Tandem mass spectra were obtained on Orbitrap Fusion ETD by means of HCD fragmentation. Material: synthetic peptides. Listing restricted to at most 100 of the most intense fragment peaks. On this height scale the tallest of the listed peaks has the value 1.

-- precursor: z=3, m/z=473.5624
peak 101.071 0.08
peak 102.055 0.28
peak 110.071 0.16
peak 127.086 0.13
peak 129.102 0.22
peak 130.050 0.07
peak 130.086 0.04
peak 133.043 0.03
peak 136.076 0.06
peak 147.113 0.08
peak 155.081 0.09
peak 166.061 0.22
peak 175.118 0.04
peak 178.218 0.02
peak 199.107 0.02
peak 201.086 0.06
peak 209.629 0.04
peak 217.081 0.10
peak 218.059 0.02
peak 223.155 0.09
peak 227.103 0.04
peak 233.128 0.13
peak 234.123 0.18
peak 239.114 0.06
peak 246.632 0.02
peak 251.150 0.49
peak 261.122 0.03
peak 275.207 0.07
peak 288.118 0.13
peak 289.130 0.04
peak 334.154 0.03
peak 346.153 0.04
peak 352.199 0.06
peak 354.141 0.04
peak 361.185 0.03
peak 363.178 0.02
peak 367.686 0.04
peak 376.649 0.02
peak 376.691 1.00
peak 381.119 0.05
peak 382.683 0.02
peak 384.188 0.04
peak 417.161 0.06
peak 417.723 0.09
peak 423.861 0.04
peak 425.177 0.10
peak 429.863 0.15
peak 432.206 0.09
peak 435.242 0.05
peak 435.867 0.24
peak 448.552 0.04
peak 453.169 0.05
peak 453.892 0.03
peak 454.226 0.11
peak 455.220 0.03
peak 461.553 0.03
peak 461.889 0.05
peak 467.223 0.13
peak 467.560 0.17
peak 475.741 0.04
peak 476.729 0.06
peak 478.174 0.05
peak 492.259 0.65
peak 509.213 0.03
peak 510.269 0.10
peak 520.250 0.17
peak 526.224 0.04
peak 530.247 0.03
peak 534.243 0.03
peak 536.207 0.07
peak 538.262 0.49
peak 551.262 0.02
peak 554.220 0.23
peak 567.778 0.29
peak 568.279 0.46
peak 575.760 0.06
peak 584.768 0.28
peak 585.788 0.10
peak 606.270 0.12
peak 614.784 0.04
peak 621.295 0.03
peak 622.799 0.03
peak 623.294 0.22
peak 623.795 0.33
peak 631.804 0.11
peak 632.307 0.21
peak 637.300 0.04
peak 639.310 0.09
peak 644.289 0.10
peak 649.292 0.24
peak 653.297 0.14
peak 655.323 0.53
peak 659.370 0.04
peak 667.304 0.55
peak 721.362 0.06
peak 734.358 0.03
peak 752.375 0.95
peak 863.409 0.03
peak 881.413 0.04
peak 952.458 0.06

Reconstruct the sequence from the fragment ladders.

The neutral mass calculated from the precursor m/z 473.5624 and charge 3+ is 1417.665 Da.

y ladder (C-terminus first), start = water + proton (19.018):
y1 147.113: +128.095 = K
y2 275.207: +128.094 = K
y3 435.242: +160.035 = C(+57.02)
y4 492.259: +57.017 = G
y5 655.323: +163.064 = Y
y6 752.375: +97.052 = P
y7 881.413: +129.038 = E
y8 952.458: +71.045 = A
Step from the last y ion to MH+: 466.21 = a gap (residues unknown)

b series | from N-terminus | start H+ (1.007):
b2 251.150: +250.143 = a gap, perhaps H + L/I
b3 352.199: +101.049 = T
b4 467.223: +115.024 = D
b5 538.262: +71.039 = A
b6 667.304: +129.042 = E

So far the sequence reads (250.143 Da)TDAEPYGC(cam)KK, with masses in place of the unread parts.

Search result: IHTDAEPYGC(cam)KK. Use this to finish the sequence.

Gap 250.143 -> IH (250.143)
Its calculated mass is 1417.666 Da, and the precursor gives 1417.665.

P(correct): 0.99
Marked peaks: y1 (147.113); y2 (275.207); y3 (435.242); y4 (492.259); y4^2 (246.632); y5 (655.323); y6 (752.375); y6^2 (376.691); y7 (881.413); y8 (952.458); y8^2 (476.729); y9^2 (534.243); y10^2 (584.768); y11^2 (653.297); y11^3 (435.867); b2 (251.150); b3 (352.199); b4 (467.223); b5 (538.262); b6 (667.304); b6^2 (334.154); b7^2 (382.683); y1-H2O (129.102); y1-NH3 (130.086); y7-H2O (863.409); y7-H2O^2 (432.206); y10-H2O^2 (575.760); y11-H2O^2 (644.289); b5-H2O (520.250); b6-H2O (649.292); a2 (223.155); a5 (510.269); a6 (639.310); precursor-H2O^3 (467.560); internal-EP-CO (199.107); internal-AE (201.086); internal-TD (217.081); internal-GC(cam) (218.059); internal-EP (227.103); internal-PY-CO (233.128); internal-HT (239.114); internal-PY (261.122); internal-TDA (288.118); internal-C(cam)K (289.130); internal-GC(cam)K (346.153); internal-HTD (354.141); internal-YGC(cam) (381.119); internal-TDAE (417.161); internal-HTDA (425.177); internal-PYGC(cam) (478.174); internal-YGC(cam)K (509.213); internal-PYGC(cam)K (606.270); imm. E (102.055); imm. H (110.071); imm. C(cam) (133.043); imm. Y (136.076)